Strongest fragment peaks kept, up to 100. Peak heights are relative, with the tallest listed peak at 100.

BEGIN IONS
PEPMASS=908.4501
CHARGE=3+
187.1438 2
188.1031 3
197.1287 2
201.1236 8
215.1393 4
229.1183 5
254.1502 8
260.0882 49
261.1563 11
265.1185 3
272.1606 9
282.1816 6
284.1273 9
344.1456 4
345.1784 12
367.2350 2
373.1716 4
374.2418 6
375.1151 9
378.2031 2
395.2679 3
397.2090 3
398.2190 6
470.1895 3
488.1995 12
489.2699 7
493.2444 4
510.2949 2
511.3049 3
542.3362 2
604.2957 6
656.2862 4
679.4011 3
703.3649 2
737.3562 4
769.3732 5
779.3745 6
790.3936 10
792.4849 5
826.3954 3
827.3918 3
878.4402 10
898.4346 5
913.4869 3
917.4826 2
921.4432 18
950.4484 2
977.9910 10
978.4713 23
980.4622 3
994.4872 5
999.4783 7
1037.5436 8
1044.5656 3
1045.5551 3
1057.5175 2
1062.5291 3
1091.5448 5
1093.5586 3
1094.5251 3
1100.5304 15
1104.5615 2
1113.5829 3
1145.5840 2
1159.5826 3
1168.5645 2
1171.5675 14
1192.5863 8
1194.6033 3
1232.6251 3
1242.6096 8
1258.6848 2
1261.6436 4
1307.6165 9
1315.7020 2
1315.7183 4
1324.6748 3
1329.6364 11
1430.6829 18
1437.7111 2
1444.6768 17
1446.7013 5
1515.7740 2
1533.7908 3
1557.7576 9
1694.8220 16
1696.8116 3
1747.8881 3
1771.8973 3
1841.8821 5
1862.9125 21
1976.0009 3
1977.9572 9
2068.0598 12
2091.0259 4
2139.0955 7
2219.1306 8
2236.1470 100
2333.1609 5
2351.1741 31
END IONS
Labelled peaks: y2 +NK = 261.1563; y3 +I = 374.2418; y4 +D = 489.2699; y5 +D = 604.2957; y6 +V = 703.3649; y7 +S = 790.3936; y8 +M = 921.4432; y10 +LG = 1091.5448; y11 +T = 1192.5863; y12 +D = 1307.6165; y13 +H = 1444.6768; y14 +L = 1557.7576; y14²⁺ = 779.3745; y15 +H = 1694.8220; y16 +F = 1841.8821; y17²⁺ +I = 977.9910; y18 +I = 2068.0598; y19 +A = 2139.0955; y20 +P = 2236.1470; y21 +D = 2351.1741; y22²⁺ +I = 1232.6251; b3 +SGD = 260.0882; b4 +I = 373.1716; b5 +D = 488.1995; b7 +PA = 656.2862; b8 +I = 769.3732; y20-NH3 = 2219.1306; y21-H2O = 2333.1609; b5-H2O = 470.1895; a4 = 345.1784; internal TL-CO = 187.1438; internal TL-H2O = 197.1287; internal DI-CO = 201.1236; internal TL = 215.1393; internal DI = 229.1183; internal TLG-H2O = 254.1502; internal TLG = 272.1606; internal PAI = 282.1816; internal DID = 344.1456; internal PAII = 395.2679; internal IDPA = 397.2090; internal IFH = 398.2190; internal IIFH = 511.3049; internal PAIIF = 542.3362
Assignment: SGDIDPAIIFHLHDTLGMSVDDINK
Estimated confidence: 0.99
Modifications: none | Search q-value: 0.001 | Precursor neutral mass: 2722.328 Da | Order not fixed by the main ion series: S1-D3, L16-G17, N24-K25

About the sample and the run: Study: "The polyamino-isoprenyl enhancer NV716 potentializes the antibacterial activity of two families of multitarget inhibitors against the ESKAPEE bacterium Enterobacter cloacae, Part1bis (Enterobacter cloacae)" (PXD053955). Origin (species): Enterobacter cloacae. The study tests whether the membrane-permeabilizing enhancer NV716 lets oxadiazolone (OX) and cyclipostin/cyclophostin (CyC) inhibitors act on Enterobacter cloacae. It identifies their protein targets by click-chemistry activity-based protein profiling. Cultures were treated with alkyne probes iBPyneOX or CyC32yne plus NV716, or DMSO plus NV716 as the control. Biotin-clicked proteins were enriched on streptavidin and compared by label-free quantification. Digested with trypsin. The peptides were measured on Q Exactive Plus. Where isotope peaks gave a fragment's charge, it was converted to its singly charged m/z.